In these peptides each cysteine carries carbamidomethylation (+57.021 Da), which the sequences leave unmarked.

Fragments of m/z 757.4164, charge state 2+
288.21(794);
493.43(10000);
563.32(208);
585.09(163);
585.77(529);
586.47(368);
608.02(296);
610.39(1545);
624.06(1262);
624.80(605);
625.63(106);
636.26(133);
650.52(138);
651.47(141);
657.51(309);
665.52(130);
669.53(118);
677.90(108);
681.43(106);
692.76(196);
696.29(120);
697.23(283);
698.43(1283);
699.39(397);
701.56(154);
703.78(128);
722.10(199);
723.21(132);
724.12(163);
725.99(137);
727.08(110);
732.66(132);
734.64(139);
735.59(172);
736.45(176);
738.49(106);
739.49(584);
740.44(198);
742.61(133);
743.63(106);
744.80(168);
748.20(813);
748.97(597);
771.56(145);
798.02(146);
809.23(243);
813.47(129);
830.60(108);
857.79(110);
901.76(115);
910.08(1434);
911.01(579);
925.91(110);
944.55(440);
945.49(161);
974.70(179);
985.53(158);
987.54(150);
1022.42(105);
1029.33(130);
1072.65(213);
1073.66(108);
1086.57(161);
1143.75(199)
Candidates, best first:
1. EAVAAKNEALAALDK (highly likely, 90%)
Modifications: none
Chemical formula: C65H112N18O23
Theoretical neutral mass: 1512.8148 Da
Matched intensity: 9%
Bond coverage: 4 of 14
Source protein: Proton pump-interactor 1 (CHLRE_03g194350v5, A0A2K3DYI3)
Protein positions: 274-288
Residues whose order the peaks leave open: E1-A2, N7-K15
Peak annotations:
y11-18^2: 563.32
y12^2: 608.02
y13^2: 657.51
prec-18^2: 748.20
y9: 944.55
y9 13C: 945.49
y10: 1072.65
y10 13C: 1073.66

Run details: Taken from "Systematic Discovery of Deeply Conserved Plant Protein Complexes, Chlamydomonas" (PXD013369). The sample was prepared from Chlamydomonas reinhardtii. Recorded for this sample: run type: fraction series; strain: UTEX 2337 (cell wall-less); material: whole cells; extract: nuclear extract (CelLytic PN kit); method: size exclusion fractionation (BioSep-SEC-s4000), Orbitrap Fusion; fraction: 27. The digesting enzyme was trypsin. Expect fragment mass errors of up to 0.5 m/z.